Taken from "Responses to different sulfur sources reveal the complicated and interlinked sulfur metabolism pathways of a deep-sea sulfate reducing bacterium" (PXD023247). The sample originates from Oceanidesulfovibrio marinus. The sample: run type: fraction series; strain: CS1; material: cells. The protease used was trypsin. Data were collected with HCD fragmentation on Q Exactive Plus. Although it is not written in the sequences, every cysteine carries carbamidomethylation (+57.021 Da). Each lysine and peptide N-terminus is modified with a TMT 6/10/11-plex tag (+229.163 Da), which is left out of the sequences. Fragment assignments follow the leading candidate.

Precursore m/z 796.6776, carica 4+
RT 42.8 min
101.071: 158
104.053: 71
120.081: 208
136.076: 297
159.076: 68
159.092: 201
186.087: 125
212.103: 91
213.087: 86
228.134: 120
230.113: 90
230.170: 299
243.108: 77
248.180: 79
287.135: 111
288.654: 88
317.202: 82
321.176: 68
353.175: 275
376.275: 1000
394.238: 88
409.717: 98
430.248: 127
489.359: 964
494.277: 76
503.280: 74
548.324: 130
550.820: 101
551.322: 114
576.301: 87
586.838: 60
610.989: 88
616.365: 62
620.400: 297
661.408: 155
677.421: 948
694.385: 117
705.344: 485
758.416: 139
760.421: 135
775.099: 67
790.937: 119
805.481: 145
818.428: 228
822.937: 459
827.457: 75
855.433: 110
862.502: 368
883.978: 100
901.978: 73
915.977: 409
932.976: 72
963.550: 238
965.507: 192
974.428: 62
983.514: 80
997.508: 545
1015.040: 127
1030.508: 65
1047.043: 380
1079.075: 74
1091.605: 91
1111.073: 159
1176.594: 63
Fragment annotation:
y1 +K	376.275
y2 +L	489.359
y3 +M	620.400
y4 +G	677.421
y5 +Q	805.481
y6 +G	862.502
y7 +T	963.550
y8 +Q	1091.605
b4	576.301
b5 +E	705.344
b6 +L	818.428
b8 +PD	1030.508
b9^2+ +K	694.385
b10^2+ +Q	758.416
b11^2+ +E	822.937
b12^2+ +W	915.977
b13^2+ +Y	997.508
b14^2+ +V	1047.043
b15^2+ +Q	1111.073
y9-18^2+	586.838
int. TG	159.076
int. GQ	186.087
int. QT-18	212.103
int. PD	213.087
int. VQ	228.134
int. QT	230.113
int. GQG	243.108
int. QTG	287.135
imm. Q	101.071
imm. M	104.053
imm. Y	136.076
imm. W	159.092
cleaved tag	230.170
Matches: {"AAGM(+15.99)ELPDKQEWYVQTGQGMLK": 0.99}
Mods: oxidation on M4; Molecular formula: C133[13C]12H230N31[15N]3O41S2; Intensity explained: 73%; Species: Oceanidesulfovibrio marinus; Neutral mass: 3182.681 Da